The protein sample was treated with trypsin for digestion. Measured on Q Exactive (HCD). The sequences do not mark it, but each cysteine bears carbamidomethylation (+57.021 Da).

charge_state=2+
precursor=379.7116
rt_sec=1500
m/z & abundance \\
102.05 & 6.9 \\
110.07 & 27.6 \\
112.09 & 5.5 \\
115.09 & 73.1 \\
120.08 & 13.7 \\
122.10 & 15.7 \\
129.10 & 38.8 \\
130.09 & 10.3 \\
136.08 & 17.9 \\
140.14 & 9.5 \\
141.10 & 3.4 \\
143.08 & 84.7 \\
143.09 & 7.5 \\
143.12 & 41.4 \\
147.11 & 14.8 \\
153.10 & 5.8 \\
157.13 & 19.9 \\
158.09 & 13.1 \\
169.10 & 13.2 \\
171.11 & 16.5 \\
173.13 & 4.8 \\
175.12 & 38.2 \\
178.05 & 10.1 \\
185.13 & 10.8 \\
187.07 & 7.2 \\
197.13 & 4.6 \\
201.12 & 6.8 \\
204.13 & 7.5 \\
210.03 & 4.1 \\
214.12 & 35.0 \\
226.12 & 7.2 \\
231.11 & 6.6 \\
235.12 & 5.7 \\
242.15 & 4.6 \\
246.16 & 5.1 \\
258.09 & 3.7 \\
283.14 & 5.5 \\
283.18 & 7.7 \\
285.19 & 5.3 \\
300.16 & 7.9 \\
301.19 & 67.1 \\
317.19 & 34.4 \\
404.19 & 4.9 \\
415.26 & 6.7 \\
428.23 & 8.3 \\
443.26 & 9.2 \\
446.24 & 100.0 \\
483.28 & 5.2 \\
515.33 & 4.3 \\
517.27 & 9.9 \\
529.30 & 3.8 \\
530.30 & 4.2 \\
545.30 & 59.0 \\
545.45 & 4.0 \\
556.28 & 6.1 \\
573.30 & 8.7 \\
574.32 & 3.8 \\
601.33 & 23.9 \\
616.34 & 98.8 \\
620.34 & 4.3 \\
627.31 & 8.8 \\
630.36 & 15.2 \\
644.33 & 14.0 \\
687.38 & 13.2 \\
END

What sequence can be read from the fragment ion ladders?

Neutral mass 757.409 Da (precursor m/z 379.7116, 2+).

y series, read from the C-terminus, beginning at water plus a proton (19.018):
y1 175.12: +156.10 = R
y2 246.16: +71.04 = A
y3 317.19: +71.03 = A
y4 446.24: +129.05 = E
y5 545.30: +99.06 = V
y6 616.34: +71.04 = A
y7 687.38: +71.04 = A
Gap between the last y ion and the whole peptide (MH+): 71.04 = A

b series, N-terminal residue first, counted from a proton (1.007):
b2 143.08: +142.07 = perhaps A + A
b3 214.12: +71.04 = A

The spectrum is assigned to AAAVEAAR, calculated mass 757.408 Da.

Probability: 0.99
Labelled peaks: 102.05: immonium E; 112.09: immonium R-NH3; 115.09: a2; 143.08: b2; 143.12: int. AV-CO; 158.09: y1-NH3; 171.11: int. AV; 175.12: y1; 214.12: b3; 242.15: int. AAV; 246.16: y2; 300.16: y6-NH3²⁺; 317.19: y3; 428.23: y4-H2O; 446.24: y4; 545.30: y5; 616.34: y6; 687.38: y7